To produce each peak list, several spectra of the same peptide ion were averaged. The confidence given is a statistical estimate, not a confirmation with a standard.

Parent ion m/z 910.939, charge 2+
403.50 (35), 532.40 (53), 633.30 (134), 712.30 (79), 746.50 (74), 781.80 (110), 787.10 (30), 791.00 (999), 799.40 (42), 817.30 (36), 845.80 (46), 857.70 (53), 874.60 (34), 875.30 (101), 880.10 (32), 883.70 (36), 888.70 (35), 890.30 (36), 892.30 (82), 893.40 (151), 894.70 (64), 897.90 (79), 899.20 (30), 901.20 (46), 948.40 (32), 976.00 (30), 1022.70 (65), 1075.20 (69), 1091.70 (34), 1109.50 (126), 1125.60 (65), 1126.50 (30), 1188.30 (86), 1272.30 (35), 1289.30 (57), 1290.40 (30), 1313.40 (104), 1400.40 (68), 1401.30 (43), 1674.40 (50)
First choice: Q(pyro)EPGLGFSFELTEQQK (99%)
PTMs: cyclisation to pyroglutamate on Q1 | Theoretical neutral mass: 1819.8628 Da | Intensity explained: 60% | From protein: Medium-chain specific acyl-CoA dehydrogenase, mitochondrial (Acadm, P08503) | Organism: Rattus norvegicus
Assigned peaks: y4 532.40, y5 633.30, b7 712.30, y6 746.50, y14-H2O^2+ 781.80, y14^2+ 791.00, b8 799.40, y7 875.30, y9 1109.50, b11 1188.30, y11 1313.40, b13-H2O 1400.40, b13-H2O M+1 1401.30

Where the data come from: Species sampled: Rattus norvegicus. Acquired with CID fragmentation. Fragment masses are of low resolution, good to about 0.5 m/z.